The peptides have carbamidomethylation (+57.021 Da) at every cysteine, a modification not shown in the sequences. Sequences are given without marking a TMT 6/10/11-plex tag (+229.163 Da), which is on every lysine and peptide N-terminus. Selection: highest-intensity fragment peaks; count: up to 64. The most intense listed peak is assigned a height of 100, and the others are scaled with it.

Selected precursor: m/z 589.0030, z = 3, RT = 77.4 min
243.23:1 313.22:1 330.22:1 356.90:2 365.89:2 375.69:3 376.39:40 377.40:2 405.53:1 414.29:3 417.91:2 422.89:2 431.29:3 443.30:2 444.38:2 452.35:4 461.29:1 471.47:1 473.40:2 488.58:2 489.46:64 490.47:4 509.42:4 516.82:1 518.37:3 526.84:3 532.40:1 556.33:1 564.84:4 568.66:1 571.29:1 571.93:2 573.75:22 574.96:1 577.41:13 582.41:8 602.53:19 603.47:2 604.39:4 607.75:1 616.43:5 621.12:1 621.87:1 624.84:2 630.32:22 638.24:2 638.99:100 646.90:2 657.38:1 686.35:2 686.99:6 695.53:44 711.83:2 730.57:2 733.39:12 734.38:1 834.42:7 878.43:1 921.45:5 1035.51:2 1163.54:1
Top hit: CTLETSNQLLK - 0.99
Modifications: only the fixed ones | Monoisotopic mass: 1763.9857 Da | Mass error: +0.8 ppm | Share of listed intensity explained: 77% | Cleavages seen: 8 of 10 | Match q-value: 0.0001 | Measured neutral mass: 1763.987 Da
Assignments: {"b9^2+": 638.99, "y2": 489.46, "b10^2+": 695.53, "y1": 376.39, "b8-18^2+ or b8-17^2+": 573.75, "y3": 602.53, "b4": 733.39, "b8^2+": 582.41, "b5": 834.42, "b6": 921.45, "y2 isotope": 490.47, "b7-18^2+": 509.42, "b3": 604.39, "b6-18^2+": 452.35, "b7^2+": 518.37, "b5^2+": 417.91, "b7": 1035.51, "y4": 730.57, "y3 isotope": 603.47, "y1 isotope": 377.40, "b4 isotope": 734.38}

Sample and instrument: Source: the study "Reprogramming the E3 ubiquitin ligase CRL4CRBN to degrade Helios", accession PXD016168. The sample analysed here came from Homo sapiens. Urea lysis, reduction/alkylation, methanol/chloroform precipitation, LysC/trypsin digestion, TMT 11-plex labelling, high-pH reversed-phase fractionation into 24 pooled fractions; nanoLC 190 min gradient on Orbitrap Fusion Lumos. Experimental condition: run type: fraction series; strain: Jurkat; material: cells; health: T-cell acute lymphoblastic leukemia cell line; time: 4 hours; tmt channels: vehicle (DMSO) x3, ALV1 1 µM, ALV2 1 µM; fraction: 3. Digestion of the proteins employed trypsin. Instrument: Orbitrap Fusion Lumos (fragmentation by CID). Low-resolution MS/MS; allow 0.5 m/z on fragment masses.